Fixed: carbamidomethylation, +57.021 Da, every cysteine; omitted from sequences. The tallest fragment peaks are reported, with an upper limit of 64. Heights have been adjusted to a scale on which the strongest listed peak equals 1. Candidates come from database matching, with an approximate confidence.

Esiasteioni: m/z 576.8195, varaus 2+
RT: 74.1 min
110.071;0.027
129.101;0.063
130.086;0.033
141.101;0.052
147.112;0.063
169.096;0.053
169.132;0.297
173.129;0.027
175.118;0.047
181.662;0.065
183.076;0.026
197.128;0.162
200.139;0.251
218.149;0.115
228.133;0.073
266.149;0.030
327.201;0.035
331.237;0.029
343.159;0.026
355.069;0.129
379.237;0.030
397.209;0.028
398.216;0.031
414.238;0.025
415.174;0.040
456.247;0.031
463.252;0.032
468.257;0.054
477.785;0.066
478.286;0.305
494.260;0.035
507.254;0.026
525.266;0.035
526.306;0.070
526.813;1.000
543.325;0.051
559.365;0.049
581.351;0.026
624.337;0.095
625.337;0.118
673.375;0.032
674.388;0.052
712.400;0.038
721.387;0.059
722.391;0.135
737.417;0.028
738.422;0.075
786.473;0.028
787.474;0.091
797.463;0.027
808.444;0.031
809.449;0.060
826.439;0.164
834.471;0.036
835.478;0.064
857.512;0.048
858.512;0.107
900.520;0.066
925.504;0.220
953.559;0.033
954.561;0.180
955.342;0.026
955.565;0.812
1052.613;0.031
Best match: NIVNMLHGVR 90%
Modified residues: none
Theoretical neutral mass: 1151.6233 Da
Explained intensity: 15%
Bonds covered: 5 of 9
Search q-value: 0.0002
Precursor neutral mass: 1151.624 Da
Fragment annotation: immonium H (110.071), y_1 (175.118), a_2 (200.139), b_2 (228.133), b_3 (327.201), y_8^2+ (463.252), y_5 (581.351), y_6 (712.400), y_7 (826.439), y_8 (925.504)
Further peaks fit a co-eluting peptide: VPPALDQVIAK [z=2] - y_1 (147.112), b_2 (197.128), y_2 (218.149), b_7 (721.387), y_7 (786.473), y_8 (857.512), y_9 (954.561)

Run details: Derived from Mycobacterium tuberculosis H37Rv. Digestion: trypsin. Spectra from Orbitrap Eclipse.